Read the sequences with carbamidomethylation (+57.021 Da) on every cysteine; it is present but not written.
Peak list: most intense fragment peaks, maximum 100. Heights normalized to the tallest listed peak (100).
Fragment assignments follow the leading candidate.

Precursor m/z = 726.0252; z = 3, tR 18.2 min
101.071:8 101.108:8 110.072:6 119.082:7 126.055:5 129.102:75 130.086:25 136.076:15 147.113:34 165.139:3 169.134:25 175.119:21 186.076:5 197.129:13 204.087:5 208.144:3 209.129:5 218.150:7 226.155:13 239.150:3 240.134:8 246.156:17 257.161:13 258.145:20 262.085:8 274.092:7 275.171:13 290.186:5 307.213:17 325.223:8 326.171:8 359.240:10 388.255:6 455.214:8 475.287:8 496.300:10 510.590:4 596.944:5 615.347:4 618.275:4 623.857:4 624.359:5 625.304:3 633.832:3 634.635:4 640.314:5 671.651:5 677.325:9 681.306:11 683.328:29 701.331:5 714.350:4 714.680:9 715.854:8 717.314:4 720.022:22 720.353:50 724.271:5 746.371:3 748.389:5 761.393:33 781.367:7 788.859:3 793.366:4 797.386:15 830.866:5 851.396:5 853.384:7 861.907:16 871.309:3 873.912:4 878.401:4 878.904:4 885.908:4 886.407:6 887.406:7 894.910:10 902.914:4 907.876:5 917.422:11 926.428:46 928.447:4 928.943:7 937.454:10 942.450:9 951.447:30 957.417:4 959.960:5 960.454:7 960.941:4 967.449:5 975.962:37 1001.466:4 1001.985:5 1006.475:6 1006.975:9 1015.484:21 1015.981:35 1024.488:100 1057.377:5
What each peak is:
715.854  y13^2
797.386  y14^2
861.907  y15^2
926.428  y16^2
975.962  y17^2
1024.488  y18^2
683.328  y18^3
226.155  b2
325.223  b3
746.371  b6
967.449  y17-17^2
1015.484  y18-18^2
1015.981  y18-17^2
208.144  b2-18
209.129  b2-17
307.213  b3-18
101.108  a1
720.022  prec-18^3
720.353  prec-17^3
326.171  internal PVE
455.214  internal PVEE
618.275  internal PVEEY
110.072  immonium H
136.076  immonium Y
Top hit: KPVEEYANCHLARAPNHAV
Confidence: likely, 80%
Not ruled out: something unlisted [unlikely, 20%]

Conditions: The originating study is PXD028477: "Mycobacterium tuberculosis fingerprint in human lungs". The study covers Homo sapiens and Mycobacterium tuberculosis H37Rv. The sample: material: exhaled breath condensate; extract: total protein, trypsin digest. Protein digestion was performed with trypsin. Data were collected on Q Exactive HF-X.